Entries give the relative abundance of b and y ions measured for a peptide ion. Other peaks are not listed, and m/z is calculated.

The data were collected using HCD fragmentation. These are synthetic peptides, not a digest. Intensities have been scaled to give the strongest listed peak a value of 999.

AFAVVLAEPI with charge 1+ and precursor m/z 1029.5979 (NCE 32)
132.1019|40 [y1],219.1128|180 [b2],229.1547|360 [y2],290.1499|689 [b3]
389.2183|999 [b4],488.2867|509 [b5],601.3708|340 [b6],672.4079|200 [b7]
801.4505|60 [b8]

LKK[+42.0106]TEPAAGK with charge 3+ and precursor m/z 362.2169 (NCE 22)
147.1128|40 [y1],204.1343|100 [y2],222.1343|829 [y5^2],242.1863|20 [b2]
257.1734|40 [b4^2],275.1714|250 [y3],321.6947|300 [b5^2],346.2085|250 [y4]
370.2211|110 [b6^2],405.7396|40 [b7^2],412.2918|30 [b3],422.2322|20 [y8^2]
441.2582|10 [b8^2],443.2613|999 [y5],486.2797|170 [y9^2],513.3395|60 [b4]
572.3038|20 [y6],642.3821|180 [b5]

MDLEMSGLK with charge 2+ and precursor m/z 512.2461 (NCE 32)
147.1128|470 [y1],247.0747|519 [b2],260.1969|50 [y2],317.2183|100 [y3]
360.1588|50 [b3],404.2504|200 [y4],535.2908|480 [y5],664.3334|519 [y6]
777.4175|689 [y7],892.4445|999 [y8]

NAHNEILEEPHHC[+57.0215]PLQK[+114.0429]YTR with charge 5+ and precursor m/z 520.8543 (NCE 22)
283.6195|50 [b5^2],340.1616|50 [b6^2],396.7036|20 [b7^2],439.2299|30 [y3]
510.2853|30 [y7^2],517.5930|90 [y11^3],560.6072|40 [y12^3],566.2318|250 [b5]
597.9459|150 [b15^3],603.6214|450 [y13^3],640.6321|20 [b16^3],641.3161|999 [y14^3]
642.8020|70 [b11^2],658.8300|30 [y9^2],679.0108|50 [y15^3],679.3158|240 [b6]
681.3679|50 [y4],775.8859|90 [y11^2],792.3999|20 [b7],809.4265|30 [y5]
840.4072|30 [y12^2]

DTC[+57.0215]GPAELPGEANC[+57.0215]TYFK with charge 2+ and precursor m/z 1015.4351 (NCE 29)
147.1128|40 [y1],217.0819|30 [b2],294.1812|40 [y2],457.2445|30 [y3]
593.7635|20 [y10^2],602.2239|40 [b6],718.3229|20 [y5],731.2665|150 [b7]
798.8718|50 [y14^2],832.3658|40 [y6],844.3505|90 [b8],903.4029|80 [y7]
1032.4456|20 [y8],1089.4669|60 [y9],1186.5198|999 [y10],1299.6038|220 [y11]
1428.6464|50 [y12],1596.7363|50 [y14],1653.7577|30 [y15]

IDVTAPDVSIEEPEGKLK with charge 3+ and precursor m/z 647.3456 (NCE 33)
147.1128|80 [y1],229.1183|749 [b2],260.1969|100 [y2],328.1867|100 [b3]
336.2080|70 [y6^2],388.2918|20 [y3],429.2344|60 [b4],445.3133|140 [y4]
500.2715|70 [b5],521.7926|10 [y9^2],565.3086|60 [y10^2],574.3559|40 [y5]
614.8428|90 [y11^2],671.4086|689 [y6],720.8827|999 [y13^2],756.4012|230 [y14^2]
800.4512|240 [y7],806.9250|100 [y15^2],856.4593|40 [y16^2],913.9727|10 [y17^2]
929.4938|480 [y8],1042.5779|210 [y9],1129.6100|519 [y10],1228.6783|130 [y11]
1343.7053|90 [y12],1440.7581|220 [y13],1511.7952|20 [y14]

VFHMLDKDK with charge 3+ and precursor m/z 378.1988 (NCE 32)
147.1128|509 [y1],247.1441|38 [b2],262.1397|679 [y2],384.2030|339 [b3]
390.2347|565 [y3],443.7262|905 [y7^2],505.2617|377 [y4],515.2435|38 [b4]
517.2604|170 [y8^2],618.3457|528 [y5],628.3276|19 [b5],749.3862|999 [y6]
886.4451|57 [y7]

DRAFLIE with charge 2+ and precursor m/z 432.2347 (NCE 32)
148.0604|549 [y1],261.1445|90 [y2],272.1353|30 [b2],343.1725|40 [b3]
490.2408|370 [b4],603.3250|999 [b5],716.4090|180 [b6]

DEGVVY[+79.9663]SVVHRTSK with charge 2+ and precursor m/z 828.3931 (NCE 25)
234.1448|70 [y2],245.0768|120 [b2],302.0983|390 [b3],335.1925|160 [y3]
401.1667|460 [b4],491.2936|370 [y4],500.2351|170 [b5],578.7792|160 [y9^2]
677.8476|130 [y11^2],706.3583|729 [y12^2],711.8243|110 [b12^2],727.4210|420 [y6]
743.2648|180 [b6],755.3403|280 [b13^2],770.8796|999 [y13^2],826.4894|130 [y7]
913.5214|350 [y8],929.3652|120 [b8],1028.4336|120 [b9],1156.5510|430 [y9]
1165.4926|100 [b10],1255.6195|450 [y10]

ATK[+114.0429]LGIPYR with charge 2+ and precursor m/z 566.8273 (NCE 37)
173.0921|50 [b2],175.1190|260 [y1],338.1823|30 [y2],415.2299|80 [b3]
435.2350|599 [y3],480.7849|20 [y7^2],528.3140|20 [b4],531.3087|20 [y8^2]
548.3191|100 [y4],585.3355|20 [b5],605.3406|999 [y5],718.4246|849 [y6]
960.5625|180 [y7]

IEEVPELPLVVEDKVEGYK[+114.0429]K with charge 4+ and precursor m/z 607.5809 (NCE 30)
147.1128|50 [y1],243.1339|180 [b2],372.1765|240 [b3],389.2507|40 [y2]
419.2269|10 [y6^2],436.8980|10 [y10^3],471.2449|320 [b4],483.2744|50 [y7^2]
539.9664|899 [y13^3],540.7878|110 [y8^2],552.3140|20 [y3],568.2977|70 [b5]
577.6611|40 [y14^3],605.3091|180 [y9^2],609.3355|160 [y4],653.0262|220 [y16^3]
654.8433|619 [y10^2],697.3403|300 [b6],704.3776|889 [y11^2],738.3781|150 [y5]
760.9196|380 [y12^2],809.4460|999 [y13^2],810.4244|480 [b7],837.4465|100 [y6]
865.9880|80 [y14^2],907.4771|10 [b8],930.5093|20 [y15^2],965.5414|30 [y7]
979.0356|70 [y16^2],1020.5612|40 [b9],1080.5684|40 [y8],1209.6110|50 [y9]
1308.6794|20 [y10],1407.7478|10 [y11]

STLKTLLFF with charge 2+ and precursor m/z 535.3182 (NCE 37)
166.0863|999 [y1],189.0870|100 [b2],302.1711|30 [b3],313.1547|390 [y2]
430.2660|90 [b4],531.3137|140 [b5],644.3978|290 [b6],757.4818|210 [b7]
768.4655|20 [y6],881.5495|20 [y7],904.5502|20 [b8]

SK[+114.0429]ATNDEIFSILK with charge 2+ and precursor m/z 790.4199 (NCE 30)
147.1128|140 [y1],260.1969|200 [y2],330.1772|370 [b2],373.2809|50 [y3]
401.2143|270 [b3],460.3130|220 [y4],502.2620|70 [b4],607.3813|190 [y5]
616.3049|50 [b5],720.4655|60 [y6],746.9039|110 [y12^2],849.5081|100 [y7]
860.3745|70 [b7],964.5350|150 [y8],973.4585|100 [b8],1078.5779|220 [y9]
1120.5270|40 [b9],1179.6256|549 [y10],1207.5590|50 [b10],1250.6627|999 [y11]